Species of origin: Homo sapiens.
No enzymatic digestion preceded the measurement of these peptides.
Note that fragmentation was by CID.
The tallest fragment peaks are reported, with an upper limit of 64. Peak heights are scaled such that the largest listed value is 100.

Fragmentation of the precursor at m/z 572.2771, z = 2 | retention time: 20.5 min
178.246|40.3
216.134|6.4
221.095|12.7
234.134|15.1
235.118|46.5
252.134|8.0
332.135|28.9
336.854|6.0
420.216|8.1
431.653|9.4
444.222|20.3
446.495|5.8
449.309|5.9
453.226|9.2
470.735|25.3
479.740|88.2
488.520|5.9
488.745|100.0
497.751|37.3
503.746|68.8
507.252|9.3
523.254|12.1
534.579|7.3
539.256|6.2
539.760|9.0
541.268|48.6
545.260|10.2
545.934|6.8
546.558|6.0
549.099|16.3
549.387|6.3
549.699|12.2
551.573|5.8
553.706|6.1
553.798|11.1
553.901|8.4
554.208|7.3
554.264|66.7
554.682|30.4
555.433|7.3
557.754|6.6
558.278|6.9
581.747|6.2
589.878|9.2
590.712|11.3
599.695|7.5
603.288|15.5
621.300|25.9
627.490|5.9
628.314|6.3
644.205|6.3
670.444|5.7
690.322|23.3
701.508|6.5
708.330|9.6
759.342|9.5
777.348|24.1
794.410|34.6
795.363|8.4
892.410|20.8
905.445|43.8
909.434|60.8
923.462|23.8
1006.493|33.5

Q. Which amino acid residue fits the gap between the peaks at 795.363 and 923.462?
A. The residue matching the gap of 128.099 is lysine (K), residue mass 128.095.

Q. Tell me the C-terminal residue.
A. Methionine, i.e. M.

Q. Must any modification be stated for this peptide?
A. Negative.

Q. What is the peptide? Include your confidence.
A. HPDTGISSKAM
Confidence in the match: 99%
Alternatives: none close

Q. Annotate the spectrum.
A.
488.745,b10-H2O++
503.746,y10++
909.434,y9
235.118,b2
905.445,b9-H2O
497.751,b10++
794.410,y8
1006.493,y10
332.135,b3-H2O
621.300,b6
777.348,b8-H2O
923.462,b9
690.322,b7-H2O
892.410,y9-NH3
603.288,b6-H2O
221.095,y2
523.254,y5
708.330,b7
453.226,b9-H2O++
795.363,b8
216.134,int SK

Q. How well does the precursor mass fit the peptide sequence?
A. Since the calculated m/z is 572.2768, the error works out to +0.6 ppm.